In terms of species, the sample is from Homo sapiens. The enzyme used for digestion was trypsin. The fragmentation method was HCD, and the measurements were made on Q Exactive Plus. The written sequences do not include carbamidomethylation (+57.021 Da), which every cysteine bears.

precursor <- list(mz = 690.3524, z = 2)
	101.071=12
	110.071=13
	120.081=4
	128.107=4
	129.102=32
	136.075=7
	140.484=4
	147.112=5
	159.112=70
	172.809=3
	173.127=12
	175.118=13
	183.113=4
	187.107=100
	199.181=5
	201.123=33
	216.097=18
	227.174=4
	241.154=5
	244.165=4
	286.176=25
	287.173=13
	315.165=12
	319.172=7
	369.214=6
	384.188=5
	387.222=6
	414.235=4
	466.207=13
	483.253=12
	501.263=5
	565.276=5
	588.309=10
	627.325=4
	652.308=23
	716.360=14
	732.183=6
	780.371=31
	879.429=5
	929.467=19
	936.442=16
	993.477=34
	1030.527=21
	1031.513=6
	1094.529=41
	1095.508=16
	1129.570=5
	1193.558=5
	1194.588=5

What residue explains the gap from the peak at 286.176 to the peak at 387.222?
The residue mass of threonine (T) is 101.048, which matches the gap of 101.046.

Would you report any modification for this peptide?
Yes, list oxidation on M11.

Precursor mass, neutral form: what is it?
Take the m/z, subtract 1.00728, multiply what remains by 2, and you get 1378.690 Da.

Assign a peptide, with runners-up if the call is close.
SVVTGGVQSVM(+15.99)GSR
Chance of being right: 99%

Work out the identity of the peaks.
y1 (175.118) | y3 (319.172) | y4 (466.207) | y5 (565.276) | y6 (652.308) | y7 (780.371) | y8 (879.429) | y10 (993.477) | y11 (1094.529) | b2 (187.107) | b3 (286.176) | b4 (387.222) | b6 (501.263) | y6-CH4SO (588.309) | y11-CH4SO (1030.527) | b4-H2O (369.214) | b6-H2O (483.253) | a2 (159.112) | internal-VT-CO (173.127) | internal-VT-H2O (183.113) | internal-VT (201.123) | internal-QS (216.097) | internal-VQS (315.165) | internal-VQSV (414.235) | Imm-Q (101.071)

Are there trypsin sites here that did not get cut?
Zero.

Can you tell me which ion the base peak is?
m/z 187.107 is due to b2, that is, the first 2 residues (SV), charge 1+.

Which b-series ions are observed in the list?
b2, b3, b4 and b6.